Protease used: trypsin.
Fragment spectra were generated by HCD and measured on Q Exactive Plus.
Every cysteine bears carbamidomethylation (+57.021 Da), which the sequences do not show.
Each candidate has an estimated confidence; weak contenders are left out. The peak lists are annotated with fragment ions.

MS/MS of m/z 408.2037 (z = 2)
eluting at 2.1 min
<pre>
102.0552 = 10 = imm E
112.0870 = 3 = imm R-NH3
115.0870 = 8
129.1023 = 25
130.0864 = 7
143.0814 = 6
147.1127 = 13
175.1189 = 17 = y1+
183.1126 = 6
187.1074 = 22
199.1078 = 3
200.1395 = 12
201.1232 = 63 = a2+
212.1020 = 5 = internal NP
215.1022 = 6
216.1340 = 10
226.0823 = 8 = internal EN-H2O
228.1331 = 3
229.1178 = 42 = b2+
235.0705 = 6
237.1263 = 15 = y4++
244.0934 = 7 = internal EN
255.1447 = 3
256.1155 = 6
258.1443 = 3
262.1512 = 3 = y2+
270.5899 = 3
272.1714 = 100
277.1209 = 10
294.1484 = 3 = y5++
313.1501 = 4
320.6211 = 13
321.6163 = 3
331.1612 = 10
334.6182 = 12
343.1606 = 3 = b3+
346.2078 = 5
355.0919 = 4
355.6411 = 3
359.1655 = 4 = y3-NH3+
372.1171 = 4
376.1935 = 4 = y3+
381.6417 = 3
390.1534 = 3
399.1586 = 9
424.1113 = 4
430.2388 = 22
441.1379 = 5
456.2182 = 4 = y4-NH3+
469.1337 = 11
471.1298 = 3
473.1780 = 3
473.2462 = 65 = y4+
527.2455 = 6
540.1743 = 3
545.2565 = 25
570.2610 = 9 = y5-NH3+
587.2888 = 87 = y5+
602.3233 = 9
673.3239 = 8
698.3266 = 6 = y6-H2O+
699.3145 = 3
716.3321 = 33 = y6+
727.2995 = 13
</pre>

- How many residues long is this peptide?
  7 residues in total.

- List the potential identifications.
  {"VENPNSR": 0.99}